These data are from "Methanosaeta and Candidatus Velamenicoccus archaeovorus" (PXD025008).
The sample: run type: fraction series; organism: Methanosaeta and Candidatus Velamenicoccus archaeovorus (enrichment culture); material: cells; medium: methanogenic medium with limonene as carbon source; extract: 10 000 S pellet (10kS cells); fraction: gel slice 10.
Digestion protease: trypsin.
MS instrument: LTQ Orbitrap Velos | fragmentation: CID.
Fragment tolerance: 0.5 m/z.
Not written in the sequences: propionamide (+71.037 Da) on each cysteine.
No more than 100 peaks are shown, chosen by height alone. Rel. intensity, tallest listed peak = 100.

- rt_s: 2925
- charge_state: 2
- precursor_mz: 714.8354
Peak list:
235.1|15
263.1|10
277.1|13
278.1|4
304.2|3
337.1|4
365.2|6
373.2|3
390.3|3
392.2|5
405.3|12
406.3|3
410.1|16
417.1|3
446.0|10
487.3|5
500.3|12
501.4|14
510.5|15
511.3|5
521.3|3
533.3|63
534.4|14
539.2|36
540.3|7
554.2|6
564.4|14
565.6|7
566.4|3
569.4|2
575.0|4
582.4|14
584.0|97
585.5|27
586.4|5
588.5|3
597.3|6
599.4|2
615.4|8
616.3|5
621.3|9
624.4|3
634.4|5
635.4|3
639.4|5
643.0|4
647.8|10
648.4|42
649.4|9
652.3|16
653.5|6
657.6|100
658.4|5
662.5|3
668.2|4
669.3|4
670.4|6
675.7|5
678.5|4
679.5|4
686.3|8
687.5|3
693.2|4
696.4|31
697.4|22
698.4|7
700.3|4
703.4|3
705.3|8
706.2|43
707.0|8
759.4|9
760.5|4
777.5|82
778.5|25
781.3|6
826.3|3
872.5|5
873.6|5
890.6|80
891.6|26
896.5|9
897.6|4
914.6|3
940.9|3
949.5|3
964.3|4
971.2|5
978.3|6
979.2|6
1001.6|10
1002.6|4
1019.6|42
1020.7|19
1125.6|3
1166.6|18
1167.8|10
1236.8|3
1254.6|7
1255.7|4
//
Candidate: DFFEIEDKTER
Certainty: 0.99
Molecular formula: C63H93N15O23 | Monoisotopic mass: 1427.6569 Da | Precursor mass error: -0.4 ppm | Intensity explained: 70% | Measured neutral mass: 1427.656 Da | Residues whose order the peaks leave open: none
Ions assigned: y10++ (657.6); y9++ (584.0); y6 (777.5); y7 (890.6); y4 (533.3); precursor-H2O++ (706.2); y5 (648.4); y8 (1019.6); b4 (539.2); y7 isotope (891.6); y6 isotope (778.5); y8 isotope (1020.7); y9 (1166.6); b5 (652.3); b3 (410.1); y8++ (510.5); a2 (235.1); y4 isotope (534.4); y8-H2O++ (501.4); y3 (405.3); y7++ (446.0); y9 isotope (1167.8); b2 (263.1); y8-H2O (1001.6); b7 (896.5); y6-H2O (759.4); y5 isotope (649.4); b10 (1254.6); b4 isotope (540.3); b5 isotope (653.5); b5-H2O (634.4); y7-H2O (872.5); b3-H2O (392.2); b7 isotope (897.6); b10 isotope (1255.7); a5 (624.4); y3 isotope (406.3); b4-H2O (521.3); b9 (1125.6); y2 (304.2); b5-H2O isotope (635.4)